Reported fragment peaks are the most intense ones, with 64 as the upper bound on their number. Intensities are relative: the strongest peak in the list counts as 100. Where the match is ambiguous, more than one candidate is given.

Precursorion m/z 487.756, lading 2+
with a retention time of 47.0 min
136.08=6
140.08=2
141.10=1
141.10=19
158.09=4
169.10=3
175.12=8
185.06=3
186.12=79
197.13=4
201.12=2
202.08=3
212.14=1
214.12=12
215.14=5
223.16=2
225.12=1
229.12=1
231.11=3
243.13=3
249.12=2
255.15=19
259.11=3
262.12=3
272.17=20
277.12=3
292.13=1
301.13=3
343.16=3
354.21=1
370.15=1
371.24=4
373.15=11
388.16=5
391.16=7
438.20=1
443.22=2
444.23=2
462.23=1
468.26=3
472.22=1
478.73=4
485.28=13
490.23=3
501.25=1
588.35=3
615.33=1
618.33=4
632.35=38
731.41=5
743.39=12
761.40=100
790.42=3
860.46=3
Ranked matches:
1. [+57.0215]-GVEFNVPR (prob. 0.85)
2. anything else (prob. 0.15)
Modifications: carbamidomethylation on the N-terminus
Elemental formula: C43H67N13O13
Intensity explained: 80%
Bonds covered: 7 of 7
Taxon: Mus musculus
Observed mass: 973.497 Da
Annotation: 175.12 = y1 | 272.17 = y2 | 371.24 = y3 | 485.28 = y4 | 632.35 = y5 | 761.40 = y6 | 860.46 = y7 | 214.12 = b2 | 343.16 = b3 | 490.23 = b4 | 158.09 = y1-NH3 | 255.15 = y2-NH3 | 354.21 = y3-NH3 | 468.26 = y4-NH3 | 615.33 = y5-NH3 | 743.39 = y6-H2O | 472.22 = b4-H2O | 186.12 = a2 | 462.23 = a4 | 197.13 = internal-VP | 201.12 = internal-VE-CO | 229.12 = internal-VE | 249.12 = internal-EF-CO | 259.11 = internal-EF-H2O | 262.12 = internal-FN | 277.12 = internal-EF | 373.15 = internal-EFN-H2O | 391.16 = internal-EFN

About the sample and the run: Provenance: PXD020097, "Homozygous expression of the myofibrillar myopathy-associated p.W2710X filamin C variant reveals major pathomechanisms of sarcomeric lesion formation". The sample originates from Mus musculus. Sample conditions: material: soleus muscle fiber sarcoplasm, laser-microdissected; extract: tryptic digest. Enzyme used for proteolysis: trypsin. Instrument of acquisition: Q Exactive.